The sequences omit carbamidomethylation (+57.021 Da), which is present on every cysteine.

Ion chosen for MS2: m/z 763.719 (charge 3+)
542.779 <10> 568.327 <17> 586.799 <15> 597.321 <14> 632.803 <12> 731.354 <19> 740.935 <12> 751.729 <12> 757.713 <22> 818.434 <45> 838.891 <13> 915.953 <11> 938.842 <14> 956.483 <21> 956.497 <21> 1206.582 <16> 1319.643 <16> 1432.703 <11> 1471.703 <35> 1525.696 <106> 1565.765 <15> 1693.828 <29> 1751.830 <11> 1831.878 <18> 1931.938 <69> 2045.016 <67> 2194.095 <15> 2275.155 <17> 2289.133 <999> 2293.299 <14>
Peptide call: PFLTHQVFNSYHSETNLVR (high)
Modifications: none
Calculated mass: 2288.1338 Da
Share of listed intensity explained: 79%
Cleavages seen: 8 of 18
Source protein: Glycine dehydrogenase (decarboxylating), mitochondrial (Gldc, Q91W43)
Species: Mus musculus
Precursor neutral mass: 2288.135 Da
Cleavage: one end was not made by the enzyme
Stretches of unproven order: P1-F2, V7-F8, S10-H12, S13-R19
Matched peaks:
542.779 <10>[b9++] 568.327 <17>[unassigned] 586.799 <15>[unassigned] 597.321 <14>[unassigned] 632.803 <12>[unassigned] 731.354 <19>[unassigned] 740.935 <12>[unassigned] 751.729 <12>[unassigned] 757.713 <22>[parent-H2O+++] 818.434 <45>[y7] 838.891 <13>[y14-NH3++] 915.953 <11>[y15++] 938.842 <14>[unassigned] 956.483 <21>[unassigned] 956.497 <21>[unassigned] 1206.582 <16>[unassigned] 1319.643 <16>[y11] 1432.703 <11>[unassigned] 1471.703 <35>[b12] 1525.696 <106>[unassigned] 1565.765 <15>[y13] 1693.828 <29>[y14] 1751.830 <11>[unassigned] 1831.878 <18>[unassigned] 1931.938 <69>[y16] 2045.016 <67>[y17] 2194.095 <15>[unassigned] 2275.155 <17>[unassigned] 2289.133 <999>[parent] 2293.299 <14>[unassigned]

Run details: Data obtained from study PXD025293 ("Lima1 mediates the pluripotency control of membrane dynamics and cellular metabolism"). The analysed material came from Mus musculus. Sample details: treatment: proximity-dependent biotinylation of Lima1 interactors; extract: anti-biotin antibody enrichment of biotinylated peptides. The protease used was trypsin. The measurements were made on timsTOF Pro. Processing: isotope clusters collapsed and converted to charge 1; other peaks left as measured.